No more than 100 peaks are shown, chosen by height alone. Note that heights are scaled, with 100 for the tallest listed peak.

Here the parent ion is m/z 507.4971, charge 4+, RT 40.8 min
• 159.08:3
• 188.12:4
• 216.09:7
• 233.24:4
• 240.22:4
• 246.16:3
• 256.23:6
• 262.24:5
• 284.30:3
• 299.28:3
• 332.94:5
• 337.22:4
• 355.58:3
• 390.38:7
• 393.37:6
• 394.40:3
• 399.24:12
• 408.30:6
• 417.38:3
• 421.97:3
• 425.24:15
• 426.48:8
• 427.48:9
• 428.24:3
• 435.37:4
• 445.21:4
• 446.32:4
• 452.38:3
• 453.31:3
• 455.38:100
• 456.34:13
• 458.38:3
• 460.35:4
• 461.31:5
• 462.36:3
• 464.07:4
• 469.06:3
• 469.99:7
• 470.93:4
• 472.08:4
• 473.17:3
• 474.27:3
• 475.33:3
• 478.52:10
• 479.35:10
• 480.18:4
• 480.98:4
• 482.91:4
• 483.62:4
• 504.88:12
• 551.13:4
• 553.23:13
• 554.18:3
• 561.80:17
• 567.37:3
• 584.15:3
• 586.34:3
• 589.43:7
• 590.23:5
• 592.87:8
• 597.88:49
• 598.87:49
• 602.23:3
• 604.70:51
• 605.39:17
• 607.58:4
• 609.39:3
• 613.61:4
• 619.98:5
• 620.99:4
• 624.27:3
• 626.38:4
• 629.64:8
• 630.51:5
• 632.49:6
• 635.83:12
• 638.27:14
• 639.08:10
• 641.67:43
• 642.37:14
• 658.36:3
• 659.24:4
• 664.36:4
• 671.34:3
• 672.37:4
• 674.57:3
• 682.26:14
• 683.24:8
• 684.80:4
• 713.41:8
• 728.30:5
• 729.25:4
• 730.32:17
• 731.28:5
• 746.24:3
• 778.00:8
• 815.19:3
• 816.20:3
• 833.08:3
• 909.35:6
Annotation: 425.24 = y3 +YSR, 553.23 = y4 +K, 682.26 = y5 +E, 909.35 = y8 +GGI, 455.38 = y8^2+, 504.88 = y9^2+ +V, 597.88 = y10^2+ +W, 399.24 = y10^3+, 641.67 = y11^2+ +S, 561.80 = y15^3+, 604.70 = y16^3+ +E, 638.27 = y17^3+ +T, 216.09 = b2 +NT, 602.23 = b5 +EKE, 659.24 = b6 +G, 746.24 = b7 +S, 159.08 = immonium W, 554.18 = y4 13C, 683.24 = y5 13C
Best candidate: NTEKEGSSWVGGIEKYSR, 99%
Elemental formula: C87H135N25O31; Precursor error: -8.0 ppm; Bonds covered: 12 of 17; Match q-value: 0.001; Protein: Polyhydroxyalkanoate granule-associated protein GA2 (PP_5007, Q88D21); Residues: 6-23; Observed mass: 2025.959 Da; Order not fixed by the main ion series: K4-E5, G11-I13, Y16-R18

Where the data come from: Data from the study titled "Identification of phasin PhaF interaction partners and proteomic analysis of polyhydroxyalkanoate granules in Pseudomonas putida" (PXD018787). Sample species: Pseudomonas putida KT2440. Experimental condition: strain: KT2440; material: soluble cell lysate, Ni-Sepharose eluate; treatment: His6-PhaF bait pull-down; medium: M63 nitrogen-limited minimal medium with 15 mM sodium octanoate; time: 24 hours; extract: Ni-Sepharose affinity elution. Enzymatic digestion was performed using trypsin. Fragmentation by CID; spectra measured on LTQ Orbitrap Velos. Expect fragment mass errors of up to 0.5 m/z.